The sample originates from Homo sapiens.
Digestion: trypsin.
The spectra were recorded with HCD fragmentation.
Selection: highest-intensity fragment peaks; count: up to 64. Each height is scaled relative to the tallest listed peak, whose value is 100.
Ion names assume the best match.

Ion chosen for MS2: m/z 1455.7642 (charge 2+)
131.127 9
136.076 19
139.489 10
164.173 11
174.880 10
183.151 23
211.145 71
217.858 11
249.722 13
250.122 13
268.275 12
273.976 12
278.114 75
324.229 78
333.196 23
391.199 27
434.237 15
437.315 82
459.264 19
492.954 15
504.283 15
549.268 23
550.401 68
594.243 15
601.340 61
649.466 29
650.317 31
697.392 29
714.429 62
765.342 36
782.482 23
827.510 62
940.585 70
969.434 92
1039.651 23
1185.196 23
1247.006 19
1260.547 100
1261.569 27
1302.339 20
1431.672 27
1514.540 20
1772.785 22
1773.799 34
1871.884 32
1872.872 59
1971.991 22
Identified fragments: 333.196 -> y2, 434.237 -> y3, 549.268 -> y4, 650.317 -> y5, 765.342 -> y6, 969.434 -> y8, 1260.547 -> y10, 1772.785 -> y15, 1871.884 -> y16, 278.114 -> b2, 391.199 -> b3, 601.340 -> b5, 714.429 -> b6, 827.510 -> b7, 940.585 -> b8, 1039.651 -> b9, 697.392 -> b6-NH3, 250.122 -> a2, 183.151 -> int(LP-CO), 211.145 -> int(LP), 324.229 -> int(LPI), 437.315 -> int(LPII), 550.401 -> int(PIILL), 649.466 -> int(PIILLV), 136.076 -> immonium Y, 1773.799 -> y15 isotope, 1872.872 -> y16 isotope
Best match: YNLPIILLVVNNNGIYQGFDTDTWK
P(correct): 99%
Modifications: none | Formula: C136H204N32O39 | Theoretical neutral mass: 2909.4963 Da | Precursor mass error: +6.0 ppm | Bonds covered: 15 of 24 | Source protein: 2-hydroxyacyl-CoA lyase 1 (HACL1, Q9UJ83) | Taxon: Homo sapiens | Observed mass: 2909.514 Da | Stretches of unproven order: Y1-N2, P4-I5, N11-I15, Y16-Q17, G18-F19, W24-K25